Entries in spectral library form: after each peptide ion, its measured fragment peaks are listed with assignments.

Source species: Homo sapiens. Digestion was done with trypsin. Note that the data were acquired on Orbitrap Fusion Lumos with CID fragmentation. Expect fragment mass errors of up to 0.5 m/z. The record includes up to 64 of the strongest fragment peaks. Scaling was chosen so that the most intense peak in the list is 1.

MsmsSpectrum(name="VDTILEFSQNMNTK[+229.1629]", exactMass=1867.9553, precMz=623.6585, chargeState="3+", peak_mz=[287.2,296.3,316.2,352.7,376.3,401.2,409.8,411.1,418.6,429.2,444.1,465.0,473.4,474.1,477.3,482.7,514.3,517.5,518.6,524.3,525.8,526.4,527.4,540.4,542.2,546.4,557.5,560.5,573.0,574.2,575.2,590.7,591.3,592.2,599.9,600.9,605.7,606.4,611.8,612.7,614.5,617.6,639.8,653.3,654.5,655.4,664.4,669.4,671.4,672.4,688.1,696.4,712.2,720.9,722.3,738.5,747.2,800.5,818.4,819.4,905.4,1033.5,1147.6,1148.5], height=[0.03,0.02,0.03,0.03,0.11,0.02,0.03,0.06,0.03,0.08,0.03,0.02,0.04,0.04,0.09,0.04,0.02,0.30,0.03,0.05,0.04,0.73,0.04,0.04,0.11,0.05,0.04,0.03,0.03,0.06,0.02,0.16,0.30,0.03,1.00,0.04,0.04,0.03,0.53,0.04,0.02,0.03,0.06,0.09,0.03,0.21,0.31,0.02,0.44,0.07,0.02,0.02,0.20,0.25,0.04,0.02,0.12,0.07,0.37,0.10,0.03,0.03,0.04,0.02], label=["","","b3","","y1","","","","","b4","","","","","y2","y6(2+)","","b9(2+)","","b5-18","","y7(2+)","","","b5","","","","","","","y8-18(2+)","y3","y3 isotope","y8(2+)","","","","","","","","b11(2+)","b6-18","b6-18 isotope","y9-18(2+)","y9(2+)","","b6","b6 isotope","","","y10-18(2+) or y10-17(2+)","y10(2+)","y4","","b13(2+)","","b7","","b8","b9","b10","b10 isotope"])
Confidence: high